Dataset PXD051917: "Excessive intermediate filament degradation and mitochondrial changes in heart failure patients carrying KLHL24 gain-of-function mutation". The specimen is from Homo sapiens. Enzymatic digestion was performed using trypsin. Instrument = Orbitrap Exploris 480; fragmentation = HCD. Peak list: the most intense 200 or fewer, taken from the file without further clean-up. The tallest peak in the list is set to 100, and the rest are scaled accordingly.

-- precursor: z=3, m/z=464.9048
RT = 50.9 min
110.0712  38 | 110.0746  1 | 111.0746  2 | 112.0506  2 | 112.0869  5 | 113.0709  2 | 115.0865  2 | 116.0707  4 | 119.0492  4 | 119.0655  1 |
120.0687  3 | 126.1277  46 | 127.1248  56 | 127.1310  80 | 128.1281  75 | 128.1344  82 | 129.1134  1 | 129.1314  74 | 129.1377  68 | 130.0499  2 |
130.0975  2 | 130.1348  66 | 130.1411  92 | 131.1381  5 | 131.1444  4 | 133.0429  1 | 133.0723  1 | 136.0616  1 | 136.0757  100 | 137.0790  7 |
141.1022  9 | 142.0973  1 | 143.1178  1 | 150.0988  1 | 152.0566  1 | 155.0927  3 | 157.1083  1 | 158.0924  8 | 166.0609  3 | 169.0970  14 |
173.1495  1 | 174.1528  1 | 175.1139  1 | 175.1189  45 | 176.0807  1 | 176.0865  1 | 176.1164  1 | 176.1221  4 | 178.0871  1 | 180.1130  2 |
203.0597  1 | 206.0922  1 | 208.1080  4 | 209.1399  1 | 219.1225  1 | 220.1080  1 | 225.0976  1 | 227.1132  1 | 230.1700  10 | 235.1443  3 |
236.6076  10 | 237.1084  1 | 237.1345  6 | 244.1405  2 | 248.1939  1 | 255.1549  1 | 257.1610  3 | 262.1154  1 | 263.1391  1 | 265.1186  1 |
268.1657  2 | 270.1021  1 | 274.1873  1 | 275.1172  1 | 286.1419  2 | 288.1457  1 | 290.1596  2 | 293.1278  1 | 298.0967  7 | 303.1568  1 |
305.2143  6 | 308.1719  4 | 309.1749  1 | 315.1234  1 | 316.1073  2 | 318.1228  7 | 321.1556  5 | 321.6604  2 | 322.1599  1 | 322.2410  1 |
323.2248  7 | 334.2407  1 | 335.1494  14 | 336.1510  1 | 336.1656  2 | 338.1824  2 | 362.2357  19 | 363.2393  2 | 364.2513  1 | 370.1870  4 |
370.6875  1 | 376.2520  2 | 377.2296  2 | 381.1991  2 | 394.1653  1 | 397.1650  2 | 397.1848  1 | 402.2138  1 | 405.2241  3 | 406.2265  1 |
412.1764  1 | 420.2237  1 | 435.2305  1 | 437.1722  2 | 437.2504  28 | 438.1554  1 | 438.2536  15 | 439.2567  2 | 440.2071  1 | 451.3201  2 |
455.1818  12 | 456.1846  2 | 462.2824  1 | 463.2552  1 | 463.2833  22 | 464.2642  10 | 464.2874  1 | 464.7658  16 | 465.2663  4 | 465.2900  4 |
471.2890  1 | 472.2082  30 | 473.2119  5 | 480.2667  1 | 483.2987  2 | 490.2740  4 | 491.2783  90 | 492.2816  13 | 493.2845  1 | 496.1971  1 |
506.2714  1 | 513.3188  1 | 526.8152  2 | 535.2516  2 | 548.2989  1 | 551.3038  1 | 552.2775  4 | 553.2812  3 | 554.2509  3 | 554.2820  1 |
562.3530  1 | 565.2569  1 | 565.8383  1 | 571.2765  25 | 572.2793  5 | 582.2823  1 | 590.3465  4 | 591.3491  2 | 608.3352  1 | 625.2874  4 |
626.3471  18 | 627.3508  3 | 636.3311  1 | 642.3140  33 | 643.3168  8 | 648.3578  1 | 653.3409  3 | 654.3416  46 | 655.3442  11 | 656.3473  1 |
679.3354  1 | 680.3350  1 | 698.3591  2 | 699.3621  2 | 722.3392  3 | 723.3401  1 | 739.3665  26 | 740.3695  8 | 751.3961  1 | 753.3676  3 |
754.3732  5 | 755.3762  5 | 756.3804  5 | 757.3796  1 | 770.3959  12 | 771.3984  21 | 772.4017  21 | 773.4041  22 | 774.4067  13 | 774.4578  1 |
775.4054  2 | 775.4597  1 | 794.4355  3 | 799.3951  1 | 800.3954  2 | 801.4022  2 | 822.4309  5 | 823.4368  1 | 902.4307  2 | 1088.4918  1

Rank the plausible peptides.
[TMTpro]-GEYPAVHC[Carbamidomethyl]R
Match confidence: confident, 99%

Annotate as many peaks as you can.
110.0712: H immonium, 111.0746: H immonium+i, 112.0869: R-NH3 immonium, 126.1277: reporter, 127.1248: reporter, 127.1310: reporter, 128.1281: reporter, 128.1344: reporter, 129.1134: R immonium, 129.1314: reporter, 129.1377: reporter, 130.1348: reporter, 130.1411: reporter, 131.1381: reporter, 131.1444: reporter, 133.0429: C(cam) immonium, 136.0757: Y immonium, 137.0790: Y immonium+i, 141.1022: internal PA-CO, 157.1083: y1-H2O, 158.0924: y1-NH3, 169.0970: internal PA, 175.1189: y1, 209.1399: internal VH-CO, 236.6076: y3²⁺, 237.1084: y3²⁺+i, 237.1345: internal VH, 268.1657: internal PAV, 270.1021: internal HC[Carbamidomethyl]-CO, 286.1419: y4²⁺, 298.0967: internal HC[Carbamidomethyl], 305.2143: whole tag, 308.1719: internal AVH, 309.1749: internal AVH+i, 318.1228: y2-NH3, 334.2407: a1, 335.1494: y2, 336.1510: y2+i, 362.2357: b1, 363.2393: b1+i, 370.1870: y6²⁺, 370.6875: y6²⁺+i, 397.1650: internal VHC[Carbamidomethyl], 405.2241: internal PAVH, 406.2265: internal PAVH+i, 455.1818: y3-NH3, 456.1846: y3-NH3+i, 463.2833: a2, 464.2874: a2+i, 472.2082: y3, 473.2119: y3+i, 491.2783: b2, 492.2816: b2+i, 493.2845: b2+2i, 554.2509: y4-NH3, 565.2569: internal PAVHC[Carbamidomethyl], 571.2765: y4, 572.2793: y4+i, 625.2874: y5-NH3, 626.3471: a3, 627.3508: a3+i, 636.3311: b3-H2O, 642.3140: y5, 643.3168: y5+i, 654.3416: b3, 655.3442: b3+i, 656.3473: b3+2i, 722.3392: y6-NH3, 723.3401: y6-NH3+i, 739.3665: y6, 740.3695: y6+i, 751.3961: b4, 794.4355: a5, 822.4309: b5, 823.4368: b5+i, 902.4307: y7

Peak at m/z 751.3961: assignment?
Ion: b4. m/z: 751.3961. Corresponds to the first 4 residues (GEYP), charge 1+.

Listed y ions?
y1, y2, y3, y4, y5, y6 and y7.

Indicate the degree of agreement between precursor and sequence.
Theoretical m/z = 464.9053, thus error = -1.1 ppm.

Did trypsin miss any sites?
No.